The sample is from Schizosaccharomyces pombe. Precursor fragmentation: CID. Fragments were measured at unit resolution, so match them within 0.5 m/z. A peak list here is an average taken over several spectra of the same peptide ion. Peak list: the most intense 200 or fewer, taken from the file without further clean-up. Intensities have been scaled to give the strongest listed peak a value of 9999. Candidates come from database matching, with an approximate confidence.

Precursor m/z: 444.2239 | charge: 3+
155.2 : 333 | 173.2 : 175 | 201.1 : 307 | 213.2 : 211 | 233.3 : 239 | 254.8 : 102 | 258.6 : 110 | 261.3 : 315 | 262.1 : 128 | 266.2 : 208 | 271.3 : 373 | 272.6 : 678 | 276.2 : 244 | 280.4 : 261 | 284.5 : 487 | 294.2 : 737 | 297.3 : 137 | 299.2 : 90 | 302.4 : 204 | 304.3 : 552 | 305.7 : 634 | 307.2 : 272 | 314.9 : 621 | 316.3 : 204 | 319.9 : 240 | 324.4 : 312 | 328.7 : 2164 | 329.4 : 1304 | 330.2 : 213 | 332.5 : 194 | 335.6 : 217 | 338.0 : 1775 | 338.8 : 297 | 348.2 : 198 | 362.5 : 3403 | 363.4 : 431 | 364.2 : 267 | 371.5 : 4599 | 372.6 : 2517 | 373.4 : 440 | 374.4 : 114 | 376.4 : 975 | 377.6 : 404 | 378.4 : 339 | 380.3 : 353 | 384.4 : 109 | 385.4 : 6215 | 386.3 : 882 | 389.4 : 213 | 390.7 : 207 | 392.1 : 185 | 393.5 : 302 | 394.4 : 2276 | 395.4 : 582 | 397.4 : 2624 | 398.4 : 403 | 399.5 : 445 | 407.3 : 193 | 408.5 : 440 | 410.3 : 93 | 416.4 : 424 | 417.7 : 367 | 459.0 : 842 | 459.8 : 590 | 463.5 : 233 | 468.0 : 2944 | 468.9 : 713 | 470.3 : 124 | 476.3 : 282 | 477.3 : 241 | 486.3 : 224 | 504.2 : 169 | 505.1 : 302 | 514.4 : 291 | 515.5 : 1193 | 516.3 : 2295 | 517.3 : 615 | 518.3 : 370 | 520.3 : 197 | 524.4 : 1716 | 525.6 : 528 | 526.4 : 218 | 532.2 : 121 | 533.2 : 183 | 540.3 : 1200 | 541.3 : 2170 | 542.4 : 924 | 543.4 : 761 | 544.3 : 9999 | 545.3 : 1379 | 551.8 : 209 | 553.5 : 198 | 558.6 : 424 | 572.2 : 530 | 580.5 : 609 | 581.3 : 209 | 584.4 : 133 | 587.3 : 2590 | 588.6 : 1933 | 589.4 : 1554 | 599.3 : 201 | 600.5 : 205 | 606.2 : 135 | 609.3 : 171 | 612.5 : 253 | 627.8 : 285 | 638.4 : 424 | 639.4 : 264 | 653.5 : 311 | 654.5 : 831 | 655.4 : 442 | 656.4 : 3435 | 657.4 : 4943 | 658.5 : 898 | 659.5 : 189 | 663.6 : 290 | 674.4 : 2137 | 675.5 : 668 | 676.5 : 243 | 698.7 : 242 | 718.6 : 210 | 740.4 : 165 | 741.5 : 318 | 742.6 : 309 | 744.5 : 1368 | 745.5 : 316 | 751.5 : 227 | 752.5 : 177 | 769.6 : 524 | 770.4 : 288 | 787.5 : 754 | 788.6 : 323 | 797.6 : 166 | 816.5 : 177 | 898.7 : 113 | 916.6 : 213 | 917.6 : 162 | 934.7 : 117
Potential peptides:
1. NQGM[Oxidation]PIYNLHK (medium, 70%)
2. something unlisted (very low, 30%)
Peak identities: [(329.4, "b6++"), (338.0, "y5++"), (394.4, "y6++"), (397.4, "y3+"), (398.4, "y3+ 13C"), (459.0, "b8-H2O++"), (468.0, "b8++"), (515.5, "b9-H2O++"), (516.3, "y8++"), (524.4, "b9++"), (544.3, "b5+"), (545.3, "b5+ 13C"), (657.4, "b6+"), (658.5, "b6+ 13C"), (674.4, "y5+"), (675.5, "y5+ 13C"), (787.5, "y6+"), (788.6, "y6+ 13C")]